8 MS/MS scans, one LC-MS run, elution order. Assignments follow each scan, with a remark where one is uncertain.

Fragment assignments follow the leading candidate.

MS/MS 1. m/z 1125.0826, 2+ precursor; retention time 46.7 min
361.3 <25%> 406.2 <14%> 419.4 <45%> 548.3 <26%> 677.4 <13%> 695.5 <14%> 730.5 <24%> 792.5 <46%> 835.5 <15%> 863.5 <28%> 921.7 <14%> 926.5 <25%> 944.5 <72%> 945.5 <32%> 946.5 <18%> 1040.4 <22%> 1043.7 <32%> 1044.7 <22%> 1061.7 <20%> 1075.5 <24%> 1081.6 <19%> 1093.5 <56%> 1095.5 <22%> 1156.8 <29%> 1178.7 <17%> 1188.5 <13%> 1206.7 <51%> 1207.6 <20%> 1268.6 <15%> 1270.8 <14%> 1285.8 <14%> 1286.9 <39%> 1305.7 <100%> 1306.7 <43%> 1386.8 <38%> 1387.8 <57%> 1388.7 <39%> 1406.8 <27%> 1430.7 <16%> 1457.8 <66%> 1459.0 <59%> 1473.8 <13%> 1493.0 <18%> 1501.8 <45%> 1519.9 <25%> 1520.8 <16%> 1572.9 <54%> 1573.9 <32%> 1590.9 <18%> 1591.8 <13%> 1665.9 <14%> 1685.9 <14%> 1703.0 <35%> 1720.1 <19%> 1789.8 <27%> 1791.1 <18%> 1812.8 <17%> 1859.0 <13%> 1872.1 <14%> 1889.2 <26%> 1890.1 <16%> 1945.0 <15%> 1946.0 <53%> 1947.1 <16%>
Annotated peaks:
y7 730.5
y9 +TL 944.5
y10 +V 1043.7
y11 +L 1156.8
y12 +E 1285.8
y13 +T 1386.8
y14 +A 1457.8
y15 +D 1572.9
b1 +[+304.2054]-N 419.4
b2 +E 548.3
b3 +E 677.4
b4 +D 792.5
b5 +A 863.5
b7 +TE 1093.5
b8 +L 1206.7
b9 +V 1305.7
b10 +T 1406.8
b11 +L 1519.9
b12 +A 1590.9
b13 +Q[+0.9840] 1720.1
y9-H2O 926.5
b7-H2O 1075.5
b8-H2O 1188.5
b11-H2O 1501.8
b15-H2O 1872.1
a5 835.5
a8 1178.7
y9 isotope 945.5
y10 isotope 1044.7
b8 isotope 1207.6
b9 isotope 1306.7
y14 isotope 1459.0
b11 isotope 1520.8
y15 isotope 1573.9
b12 isotope 1591.8
Sequences that fit:
#1 [+304.2054]-NEEDATELVTLAQ[+0.9840]AVNAR | 55%
#2 [+304.2054]-NEEDATELVTLAQAVN[+0.9840]AR | 15%

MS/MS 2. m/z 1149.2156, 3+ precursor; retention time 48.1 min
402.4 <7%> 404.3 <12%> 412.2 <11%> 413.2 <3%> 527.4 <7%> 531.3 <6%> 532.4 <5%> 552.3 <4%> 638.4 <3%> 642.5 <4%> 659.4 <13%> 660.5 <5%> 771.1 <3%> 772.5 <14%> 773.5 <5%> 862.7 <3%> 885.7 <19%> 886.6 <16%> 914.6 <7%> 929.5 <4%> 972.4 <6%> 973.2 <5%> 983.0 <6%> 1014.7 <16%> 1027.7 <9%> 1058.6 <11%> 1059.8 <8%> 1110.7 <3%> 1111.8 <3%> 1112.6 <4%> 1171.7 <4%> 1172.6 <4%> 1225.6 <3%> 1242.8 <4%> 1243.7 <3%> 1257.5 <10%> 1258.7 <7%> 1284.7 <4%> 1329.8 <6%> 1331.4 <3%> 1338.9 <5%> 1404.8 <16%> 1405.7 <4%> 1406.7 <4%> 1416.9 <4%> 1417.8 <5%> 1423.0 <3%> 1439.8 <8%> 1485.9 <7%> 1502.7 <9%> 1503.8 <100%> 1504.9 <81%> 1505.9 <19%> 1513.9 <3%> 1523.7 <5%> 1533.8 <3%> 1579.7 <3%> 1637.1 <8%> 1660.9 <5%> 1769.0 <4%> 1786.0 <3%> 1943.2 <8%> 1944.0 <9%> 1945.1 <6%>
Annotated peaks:
y3 +LNR 402.4
y4 +E 531.3
y5 +Q 659.4
y6 +L 772.5
y7 +L 885.7
y8 +E 1014.7
y10 +DL 1242.8
y11 +S 1329.8
y12 +S 1416.9
y14 +ED 1660.9
y17 2+ +PGQ 972.4
b1 +[+304.2054]-V 404.3
b5 914.6
b6 +L 1027.7
b9 +TEM[+15.9949] 1404.8
b10 +V 1503.8
b13 +PGQ 1786.0
y5-NH3 642.5
b10-H2O 1485.9
y5 isotope 660.5
y6 isotope 773.5
y10 isotope 1243.7
b9 isotope 1405.7
b10 isotope 1504.9
Sequences that fit:
#1 [+304.2054]-VM[+31.9898]SEMLTEM[+15.9949]VPGQEDSSDLELLQELNR | 45%
#2 [+304.2054]-VMSEM[+31.9898]LTEM[+15.9949]VPGQEDSSDLELLQELNR | 35%
#3 [+304.2054]-VM[+15.9949]SEM[+31.9898]LTEMVPGQEDSSDLELLQELNR | 5%

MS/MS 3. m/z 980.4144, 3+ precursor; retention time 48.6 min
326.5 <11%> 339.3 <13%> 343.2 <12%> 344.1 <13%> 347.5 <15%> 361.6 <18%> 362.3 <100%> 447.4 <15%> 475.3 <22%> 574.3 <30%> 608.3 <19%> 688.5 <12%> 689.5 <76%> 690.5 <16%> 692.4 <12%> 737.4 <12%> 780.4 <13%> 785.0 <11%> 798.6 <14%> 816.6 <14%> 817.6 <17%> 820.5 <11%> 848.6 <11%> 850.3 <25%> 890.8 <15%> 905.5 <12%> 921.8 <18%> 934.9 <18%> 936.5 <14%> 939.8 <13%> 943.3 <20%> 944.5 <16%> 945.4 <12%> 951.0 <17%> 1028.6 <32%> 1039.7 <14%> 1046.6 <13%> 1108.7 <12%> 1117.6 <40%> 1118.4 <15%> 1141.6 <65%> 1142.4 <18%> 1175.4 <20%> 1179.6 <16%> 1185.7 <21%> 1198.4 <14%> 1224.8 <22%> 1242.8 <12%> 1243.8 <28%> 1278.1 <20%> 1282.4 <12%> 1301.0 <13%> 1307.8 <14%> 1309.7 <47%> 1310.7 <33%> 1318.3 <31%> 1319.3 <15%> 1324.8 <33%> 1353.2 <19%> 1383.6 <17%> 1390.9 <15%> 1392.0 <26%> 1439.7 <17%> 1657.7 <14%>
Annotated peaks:
y6 737.4
y12 1282.4
y17 2+ 939.8
b13 2+ 921.8
b21 2+ 1318.3
b19-H2O 2+ 1185.7
Sequences that fit:
#1 [+304.2054]-YEPYGM[+15.9949]YSDDDANSDASSVC[+57.0215]SER picked at isotope +1 | 25%
#2 [+304.2054]-YEP[+15.9949]YGMYSDDDANSDASSVC[+57.0215]SER picked at isotope +1 | 5%

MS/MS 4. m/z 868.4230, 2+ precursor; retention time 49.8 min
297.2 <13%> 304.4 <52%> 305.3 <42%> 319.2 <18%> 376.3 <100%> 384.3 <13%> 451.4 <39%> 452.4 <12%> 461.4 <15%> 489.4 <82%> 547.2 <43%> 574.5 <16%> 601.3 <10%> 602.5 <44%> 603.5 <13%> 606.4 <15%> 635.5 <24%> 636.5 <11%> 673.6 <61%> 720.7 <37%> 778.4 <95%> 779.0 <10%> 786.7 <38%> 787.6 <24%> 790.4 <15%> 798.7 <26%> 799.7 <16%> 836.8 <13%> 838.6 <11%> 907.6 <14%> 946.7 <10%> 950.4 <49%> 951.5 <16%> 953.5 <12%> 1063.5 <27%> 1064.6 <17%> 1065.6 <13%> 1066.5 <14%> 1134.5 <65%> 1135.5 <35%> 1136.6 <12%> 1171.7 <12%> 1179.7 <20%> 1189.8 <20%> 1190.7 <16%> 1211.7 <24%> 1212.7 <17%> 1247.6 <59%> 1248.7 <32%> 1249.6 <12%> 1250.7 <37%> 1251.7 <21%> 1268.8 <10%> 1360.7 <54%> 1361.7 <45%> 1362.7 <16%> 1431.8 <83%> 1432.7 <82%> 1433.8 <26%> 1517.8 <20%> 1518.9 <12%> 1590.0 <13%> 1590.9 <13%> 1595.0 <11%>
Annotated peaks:
y2 +DY 297.2
y7 790.4
y8 +C[+57.0215] 950.4
y9 +I 1063.5
y10 +A 1134.5
y11 +L 1247.6
y12 +L 1360.7
b1 +[+304.2054]-A 376.3
b2 +L 489.4
b3 +L 602.5
b4 +A 673.6
b5 +I 786.7
b6 +C[+57.0215] 946.7
b9 +AGD[+21.9819] 1211.7
a2 461.4
a3 574.5
b3 isotope 603.5
b5 isotope 787.6
y8 isotope 951.5
y9 isotope 1064.6
y10 isotope 1135.5
b9 isotope 1212.7
y11 isotope 1248.7
y12 isotope 1361.7
Sequences that fit:
#1 [+304.2054]-ALLAIC[+57.0215]AGDVEDY plus a sodium ion in place of a proton (+21.982 Da), site not determined | 90%
Protein: Annexin A10 (Anxa10, A0ABK0L9T9)

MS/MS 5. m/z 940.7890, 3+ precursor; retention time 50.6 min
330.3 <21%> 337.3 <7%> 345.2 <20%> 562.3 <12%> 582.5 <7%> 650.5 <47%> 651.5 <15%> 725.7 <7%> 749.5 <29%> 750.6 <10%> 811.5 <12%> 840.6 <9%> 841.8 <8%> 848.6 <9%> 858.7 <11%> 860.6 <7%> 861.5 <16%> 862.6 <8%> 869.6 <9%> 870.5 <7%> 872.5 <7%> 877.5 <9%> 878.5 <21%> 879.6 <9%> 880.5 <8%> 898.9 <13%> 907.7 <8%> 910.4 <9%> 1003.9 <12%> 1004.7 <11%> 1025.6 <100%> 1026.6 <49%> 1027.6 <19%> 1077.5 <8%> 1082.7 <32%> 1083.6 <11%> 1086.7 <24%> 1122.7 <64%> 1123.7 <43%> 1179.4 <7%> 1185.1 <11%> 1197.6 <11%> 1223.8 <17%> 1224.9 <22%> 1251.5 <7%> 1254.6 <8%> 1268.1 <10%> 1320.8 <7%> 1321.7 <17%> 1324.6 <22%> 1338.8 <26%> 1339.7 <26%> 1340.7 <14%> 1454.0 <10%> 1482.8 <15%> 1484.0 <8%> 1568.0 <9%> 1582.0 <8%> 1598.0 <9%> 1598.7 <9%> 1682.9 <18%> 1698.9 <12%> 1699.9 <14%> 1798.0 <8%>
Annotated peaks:
y5 650.5
y6 +V 749.5
y7 +E 878.5
y8 +F 1025.6
y9 +P 1122.7
y10 +T 1223.8
y11 +D 1338.8
y15 2+ 869.6
b4 840.6
b8 1197.6
b9 +G 1254.6
b11 +DI 1482.8
b13 +DT 1698.9
y7-NH3 861.5
y11-H2O 1320.8
y11-NH3 1321.7
b5-NH3 910.4
y5 isotope 651.5
y6 isotope 750.6
y7-NH3 isotope 862.6
y7 isotope 879.6
y9 isotope 1123.7
y11 isotope 1339.7
b13 isotope 1699.9
Sequences that fit:
#1 [+304.2054]-M[+15.9949]C[+57.0215]IN[+0.9840]SVGNGDIDTPFEVSQFLR | 90%
#2 [+304.2054]-M[+15.9949]C[+57.0215]INSVGN[+0.9840]GDIDTPFEVSQFLR | 5%
Elemental formula: C114[13C]7H190N31[15N]O41S2
Intensity explained: 51%
Bond coverage: 11 of 21
Protein: Translin-associated protein X (Tsnax, Q9JHB5)

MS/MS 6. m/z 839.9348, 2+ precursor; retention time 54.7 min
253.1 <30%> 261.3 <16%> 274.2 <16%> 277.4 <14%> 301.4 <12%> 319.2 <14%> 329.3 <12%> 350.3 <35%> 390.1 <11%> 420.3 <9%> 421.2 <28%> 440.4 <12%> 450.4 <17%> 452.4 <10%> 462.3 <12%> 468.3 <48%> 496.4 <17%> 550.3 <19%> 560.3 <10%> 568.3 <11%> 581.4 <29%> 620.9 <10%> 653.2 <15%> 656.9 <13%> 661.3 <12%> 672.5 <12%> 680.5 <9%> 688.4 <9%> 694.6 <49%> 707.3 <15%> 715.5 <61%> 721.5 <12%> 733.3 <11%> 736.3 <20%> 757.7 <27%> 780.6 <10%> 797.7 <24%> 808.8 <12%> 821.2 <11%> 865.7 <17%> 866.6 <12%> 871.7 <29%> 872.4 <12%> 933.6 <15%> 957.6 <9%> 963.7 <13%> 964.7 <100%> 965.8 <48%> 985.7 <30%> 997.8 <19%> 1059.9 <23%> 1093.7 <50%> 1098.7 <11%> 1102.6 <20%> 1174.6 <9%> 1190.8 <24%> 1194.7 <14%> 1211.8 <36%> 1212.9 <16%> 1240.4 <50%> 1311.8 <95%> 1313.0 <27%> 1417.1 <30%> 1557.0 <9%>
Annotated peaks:
y2 +SF 253.1
y6 715.5
y10 1098.7
y11 +L 1211.8
b1 +[+304.2054]-Y 468.3
b2 +L 581.4
b3 +L 694.6
b5 +NG 865.7
b6 +V 964.7
b7 +E 1093.7
b9 +FA 1311.8
y3-H2O 350.3
y11-NH3 1194.7
a1 440.4
a4 780.6
b5 isotope 866.6
b6 isotope 965.8
y11 isotope 1212.9
Sequences that fit:
#1 [+304.2054]-YLLNGVEFADSF | 99%
Elemental formula: C72[13C]7H115N16[15N]O23
Intensity explained: 47%
Bond coverage: 8 of 11

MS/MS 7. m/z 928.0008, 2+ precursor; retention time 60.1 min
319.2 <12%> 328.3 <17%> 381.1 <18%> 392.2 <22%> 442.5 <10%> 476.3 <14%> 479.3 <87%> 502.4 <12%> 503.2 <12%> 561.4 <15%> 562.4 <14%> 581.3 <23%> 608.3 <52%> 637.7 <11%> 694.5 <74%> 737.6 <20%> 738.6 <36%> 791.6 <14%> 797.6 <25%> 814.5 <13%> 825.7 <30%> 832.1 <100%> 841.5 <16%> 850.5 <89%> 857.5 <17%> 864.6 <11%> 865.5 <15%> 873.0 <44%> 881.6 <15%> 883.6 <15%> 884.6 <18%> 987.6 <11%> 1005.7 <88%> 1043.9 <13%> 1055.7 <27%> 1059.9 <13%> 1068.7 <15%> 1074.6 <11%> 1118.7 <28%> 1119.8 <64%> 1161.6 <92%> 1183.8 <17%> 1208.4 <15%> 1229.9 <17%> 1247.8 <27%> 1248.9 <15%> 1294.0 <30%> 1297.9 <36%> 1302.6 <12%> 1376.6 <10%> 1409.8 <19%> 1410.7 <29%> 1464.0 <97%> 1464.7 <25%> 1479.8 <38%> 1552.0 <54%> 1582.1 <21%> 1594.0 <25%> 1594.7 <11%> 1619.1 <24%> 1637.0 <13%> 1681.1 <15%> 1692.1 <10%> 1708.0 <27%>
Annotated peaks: no ion series assigned
Sequences that fit: unidentified

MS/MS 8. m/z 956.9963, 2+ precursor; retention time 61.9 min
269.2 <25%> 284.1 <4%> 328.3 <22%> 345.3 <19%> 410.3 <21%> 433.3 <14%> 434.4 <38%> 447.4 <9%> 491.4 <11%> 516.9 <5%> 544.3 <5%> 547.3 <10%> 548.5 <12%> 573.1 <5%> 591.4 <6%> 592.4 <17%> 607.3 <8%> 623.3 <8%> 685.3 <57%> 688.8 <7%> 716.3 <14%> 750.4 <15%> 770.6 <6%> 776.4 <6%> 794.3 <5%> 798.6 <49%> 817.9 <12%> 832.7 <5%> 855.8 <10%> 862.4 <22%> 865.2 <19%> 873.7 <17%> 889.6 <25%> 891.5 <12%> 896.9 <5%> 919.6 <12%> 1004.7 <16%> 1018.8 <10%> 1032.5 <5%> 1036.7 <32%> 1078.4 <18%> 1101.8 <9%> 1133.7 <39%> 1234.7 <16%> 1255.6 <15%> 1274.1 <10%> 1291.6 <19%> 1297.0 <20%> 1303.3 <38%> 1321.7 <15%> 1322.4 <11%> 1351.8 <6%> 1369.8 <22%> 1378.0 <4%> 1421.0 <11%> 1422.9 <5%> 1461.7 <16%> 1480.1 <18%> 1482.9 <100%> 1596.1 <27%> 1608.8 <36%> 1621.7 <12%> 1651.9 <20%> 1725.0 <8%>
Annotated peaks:
y5 544.3
y11 1321.7
y12 +T 1422.9
y13 +G 1480.1
b1 +[+304.2054]-E 434.4
b2 +G 491.4
b3 +T 592.4
b5 +PS 776.4
b6 +L 889.6
b7 +F 1036.7
b9 +DW[+31.9898] 1369.8
b10 +L 1482.9
b11 +L 1596.1
b12 +E 1725.0
b7-H2O 1018.8
b8-H2O 1133.7
b9-H2O 1351.8
Sequences that fit:
#1 [+304.2054]-EGTPSLFDW[+31.9898]LLELG | 90%
Elemental formula: C81[13C]7H133N18[15N]O28
Intensity explained: 35%
Bond coverage: 10 of 13
Protein: A-kinase anchor protein SPHKAP (Sphkap, P0C6C0)

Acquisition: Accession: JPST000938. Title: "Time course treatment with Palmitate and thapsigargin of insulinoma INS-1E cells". Sample source (organism): Rattus rattus. Recorded for this sample: material: INS-1E insulinoma cells; strain: INS-1E. Proteins were digested with trypsin. Peptides were fragmented with CID and the spectra were recorded on LTQ Orbitrap Velos. Fragment masses are of low resolution, good to about 0.5 m/z.